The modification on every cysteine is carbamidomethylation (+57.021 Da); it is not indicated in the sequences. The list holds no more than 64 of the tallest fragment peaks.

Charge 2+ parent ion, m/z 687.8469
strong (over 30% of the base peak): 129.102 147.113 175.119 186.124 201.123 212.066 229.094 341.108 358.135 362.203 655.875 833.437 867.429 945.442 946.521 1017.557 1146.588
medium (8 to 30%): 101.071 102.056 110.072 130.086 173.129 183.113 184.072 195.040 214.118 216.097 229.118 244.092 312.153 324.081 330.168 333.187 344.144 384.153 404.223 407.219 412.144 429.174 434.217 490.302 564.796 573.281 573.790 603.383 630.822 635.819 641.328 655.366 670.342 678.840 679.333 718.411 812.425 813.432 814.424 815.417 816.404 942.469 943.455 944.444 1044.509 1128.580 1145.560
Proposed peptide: NNEALDDLKSQK - confident
Elemental formula: C56H95N17O23 | Monoisotopic mass: 1373.6787 Da | Precursor mass error: +0.4 ppm | Explained intensity: 63% | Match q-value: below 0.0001 | Protein: Endoplasmic reticulum junction formation protein lunapark (Lnpk, Q7TQ95) | Residues: 105-116 | Observed mass: 1373.679 Da
Fragment ions: 101.071 (imm Q), 102.056 (imm E), 129.102 (y1-H2O), 130.086 (y1-NH3), 147.113 (y1), 201.123 (internal LD-CO), 212.066 (b2-NH3), 216.097 (internal SQ), 229.094 (b2), 229.118 (internal LD), 244.092 (internal NE), 341.108 (b3-NH3), 344.144 (internal LDD), 358.135 (b3), 362.203 (y3), 412.144 (b4-NH3), 429.174 (b4), 490.302 (y4), 564.796 (y10-H2O++), 603.383 (y5), 630.822 (y11++), 678.840 (precursor-H2O++), 679.333 (precursor-NH3++), 718.411 (y6), 815.417 (y7-H2O), 816.404 (y7-NH3), 833.437 (y7), 946.521 (y8), 1017.557 (y9), 1128.580 (y10-H2O), 1146.588 (y10)

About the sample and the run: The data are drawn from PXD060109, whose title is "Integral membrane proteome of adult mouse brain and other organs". organism=Mus musculus. Sample details: genotype: wild type; material: forebrain; extract: integral membrane fraction (carbonate-extracted); time: adult. Digestion: trypsin.